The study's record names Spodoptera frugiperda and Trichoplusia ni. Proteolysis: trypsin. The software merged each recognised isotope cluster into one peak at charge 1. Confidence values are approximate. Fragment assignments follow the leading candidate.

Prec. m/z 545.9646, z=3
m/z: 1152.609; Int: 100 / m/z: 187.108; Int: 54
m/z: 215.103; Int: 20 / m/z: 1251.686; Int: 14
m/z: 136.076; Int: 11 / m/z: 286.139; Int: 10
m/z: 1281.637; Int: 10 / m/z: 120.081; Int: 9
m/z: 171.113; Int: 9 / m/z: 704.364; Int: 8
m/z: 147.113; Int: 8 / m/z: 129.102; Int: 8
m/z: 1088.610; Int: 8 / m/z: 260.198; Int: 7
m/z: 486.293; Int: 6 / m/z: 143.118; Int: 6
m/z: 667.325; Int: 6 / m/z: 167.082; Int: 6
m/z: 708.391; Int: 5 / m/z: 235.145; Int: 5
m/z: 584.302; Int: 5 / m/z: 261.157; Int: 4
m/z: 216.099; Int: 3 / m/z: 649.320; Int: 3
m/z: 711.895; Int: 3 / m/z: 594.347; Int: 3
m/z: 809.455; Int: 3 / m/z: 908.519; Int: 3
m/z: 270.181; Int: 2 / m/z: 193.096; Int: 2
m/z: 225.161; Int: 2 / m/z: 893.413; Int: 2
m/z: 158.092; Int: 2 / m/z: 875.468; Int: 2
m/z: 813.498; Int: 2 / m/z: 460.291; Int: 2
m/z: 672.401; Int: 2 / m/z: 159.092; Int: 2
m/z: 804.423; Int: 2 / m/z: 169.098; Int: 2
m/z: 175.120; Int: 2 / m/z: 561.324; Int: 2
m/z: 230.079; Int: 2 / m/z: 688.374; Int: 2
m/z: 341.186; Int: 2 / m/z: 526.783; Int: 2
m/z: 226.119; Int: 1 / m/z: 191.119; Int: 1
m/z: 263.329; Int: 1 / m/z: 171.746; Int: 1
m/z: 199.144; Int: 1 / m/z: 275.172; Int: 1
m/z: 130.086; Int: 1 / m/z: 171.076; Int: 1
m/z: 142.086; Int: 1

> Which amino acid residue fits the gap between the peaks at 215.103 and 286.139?
Delta = 71.036; match: alanine (A) (residue mass 71.037).

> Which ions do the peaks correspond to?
{"y1": 147.113, "y2": 260.198, "y4": 486.293, "y6": 672.401, "y7": 809.455, "y8": 908.519, "y10": 1152.609, "y11": 1251.686, "b2": 215.103, "b3": 286.139, "y1-H2O": 129.102, "y1-NH3": 130.086, "y10-CH4SO": 1088.610, "a2": 187.108, "internal VA-CO": 143.118, "internal VA": 171.113, "internal VV": 199.144, "internal VAV": 270.181, "internal PM[+15.9949]VHSV": 667.325}

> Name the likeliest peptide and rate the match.
1) DVAVVPM[+15.9949]VHSVPELK (prob. 0.99)

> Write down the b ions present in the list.
b2 and b3.

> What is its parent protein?
RNA polymerase II subunit A C-terminal domain phosphatase (LOC118265705, A0A2H1VB77, Spodoptera frugiperda), residues 108 to 122; number of other genes with the same peptide: 1.

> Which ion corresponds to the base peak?
The ion at m/z 1152.609 is y10, corresponding to the last 10 residues (PMVHSVPELK), charge 1+.